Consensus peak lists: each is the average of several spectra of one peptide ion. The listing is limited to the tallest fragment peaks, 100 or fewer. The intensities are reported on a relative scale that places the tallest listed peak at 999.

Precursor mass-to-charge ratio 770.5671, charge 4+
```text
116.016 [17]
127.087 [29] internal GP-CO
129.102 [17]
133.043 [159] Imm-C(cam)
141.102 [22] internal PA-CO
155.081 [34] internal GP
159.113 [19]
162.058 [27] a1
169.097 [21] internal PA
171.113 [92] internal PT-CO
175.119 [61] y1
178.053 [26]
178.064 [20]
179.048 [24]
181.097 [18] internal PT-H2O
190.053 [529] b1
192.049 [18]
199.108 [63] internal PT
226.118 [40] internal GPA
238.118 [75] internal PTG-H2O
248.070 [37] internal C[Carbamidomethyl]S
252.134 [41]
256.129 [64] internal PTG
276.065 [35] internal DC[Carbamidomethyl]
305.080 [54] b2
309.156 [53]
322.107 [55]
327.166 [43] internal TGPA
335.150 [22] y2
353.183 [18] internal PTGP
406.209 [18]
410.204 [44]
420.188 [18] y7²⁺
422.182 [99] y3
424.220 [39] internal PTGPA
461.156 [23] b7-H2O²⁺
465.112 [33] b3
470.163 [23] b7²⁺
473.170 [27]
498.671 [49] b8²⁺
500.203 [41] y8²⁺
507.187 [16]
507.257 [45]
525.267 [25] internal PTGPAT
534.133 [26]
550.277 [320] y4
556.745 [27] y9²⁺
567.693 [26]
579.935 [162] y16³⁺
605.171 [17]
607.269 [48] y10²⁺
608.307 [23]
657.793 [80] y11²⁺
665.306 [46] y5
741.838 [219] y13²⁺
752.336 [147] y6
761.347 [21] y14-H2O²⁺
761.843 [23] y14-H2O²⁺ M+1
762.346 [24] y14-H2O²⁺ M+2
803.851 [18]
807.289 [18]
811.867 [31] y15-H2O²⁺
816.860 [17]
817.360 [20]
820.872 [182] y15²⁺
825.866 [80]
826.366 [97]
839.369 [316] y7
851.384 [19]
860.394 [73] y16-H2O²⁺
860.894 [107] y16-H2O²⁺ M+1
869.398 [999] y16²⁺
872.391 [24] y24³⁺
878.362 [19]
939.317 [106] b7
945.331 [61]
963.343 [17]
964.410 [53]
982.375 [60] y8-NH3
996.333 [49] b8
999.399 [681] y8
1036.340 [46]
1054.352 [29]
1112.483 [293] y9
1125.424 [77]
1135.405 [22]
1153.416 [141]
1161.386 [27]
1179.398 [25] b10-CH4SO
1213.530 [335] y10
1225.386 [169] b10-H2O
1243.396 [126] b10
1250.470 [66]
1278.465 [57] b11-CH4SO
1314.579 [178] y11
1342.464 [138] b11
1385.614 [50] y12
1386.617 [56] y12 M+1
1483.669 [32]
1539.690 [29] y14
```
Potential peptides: {"[Acetyl]-M[Oxidation]DC[Carbamidomethyl]C[Carbamidomethyl]ASRGC[Carbamidomethyl]SVPTGPATTIC[Carbamidomethyl]SSDKSC[Carbamidomethyl]R": 0.99}
Mods: acetylation on the N-terminus, oxidation on M1, carbamidomethylation on C3, carbamidomethylation on C4, carbamidomethylation on C9, carbamidomethylation on C20 and carbamidomethylation on C26
Chemical formula: C116H195N39O47S6
Backbone bonds with an ion: 22 of 26
Taxon: Homo sapiens
Residues whose order the peaks leave open: C4-R7, C9-S10

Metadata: The sample was sourced from Homo sapiens. Fragmentation | HCD.